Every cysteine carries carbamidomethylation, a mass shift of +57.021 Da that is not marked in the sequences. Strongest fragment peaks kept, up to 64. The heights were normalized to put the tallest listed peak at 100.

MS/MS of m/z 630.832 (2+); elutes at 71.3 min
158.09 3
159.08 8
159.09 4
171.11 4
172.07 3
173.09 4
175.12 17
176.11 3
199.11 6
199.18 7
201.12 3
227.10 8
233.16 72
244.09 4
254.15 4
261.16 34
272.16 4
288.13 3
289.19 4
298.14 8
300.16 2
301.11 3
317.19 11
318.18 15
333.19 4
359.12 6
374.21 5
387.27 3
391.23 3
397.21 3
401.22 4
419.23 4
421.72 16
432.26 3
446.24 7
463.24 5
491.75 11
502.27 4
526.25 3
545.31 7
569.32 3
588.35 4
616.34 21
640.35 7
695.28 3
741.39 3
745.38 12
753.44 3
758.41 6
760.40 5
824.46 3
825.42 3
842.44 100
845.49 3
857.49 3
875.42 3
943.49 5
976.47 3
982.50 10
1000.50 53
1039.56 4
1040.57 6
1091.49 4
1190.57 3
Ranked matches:
1. FLGTPEAVEAAR [confident]
Chemical formula: C56H89N15O18; Calculated mass: 1259.6510 Da; Residues the ladder does not order: F1-L2
Peaks accounted for: y1-NH3 (158.09) | GT internal (159.08) | LG internal (171.11) | y1 (175.12) | TP internal (199.11) | PE internal (227.10) | a2 (233.16) | LGT-H2O internal (254.15) | b2 (261.16) | LGT internal (272.16) | PEA internal (298.14) | y3 (317.19) | b3 (318.18) | a4 (391.23) | PEAV internal (397.21) | b4-H2O (401.22) | b4 (419.23) | y8++ (421.72) | y4 (446.24) | y9-H2O++ (463.24) | y10-H2O++ (491.75) | PEAVE internal (526.25) | y5 (545.31) | y6 (616.34) | y7 (745.38) | y8 (842.44) | y9 (943.49) | y10-H2O (982.50) | y10 (1000.50)
Looks chimeric with: AAFSNEAGVGSAAIAHSAVR/3 at m/z 629.32, with y4 (432.26) | y5 (569.32) | y6 (640.35) | y7 (753.44) | y11 (1039.56)

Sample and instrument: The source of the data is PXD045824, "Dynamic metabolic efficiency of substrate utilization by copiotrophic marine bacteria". The study's record names Alteromonas macleodii and Ruegeria pomeroyi DSS-3. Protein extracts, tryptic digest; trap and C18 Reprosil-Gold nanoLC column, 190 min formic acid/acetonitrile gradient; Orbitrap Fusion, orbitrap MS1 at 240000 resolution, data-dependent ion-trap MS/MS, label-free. Recorded for this sample: strain: DSS-3; material: cells; medium: glucose + acetate. Protein digestion was performed with trypsin. Data were collected on Orbitrap Fusion.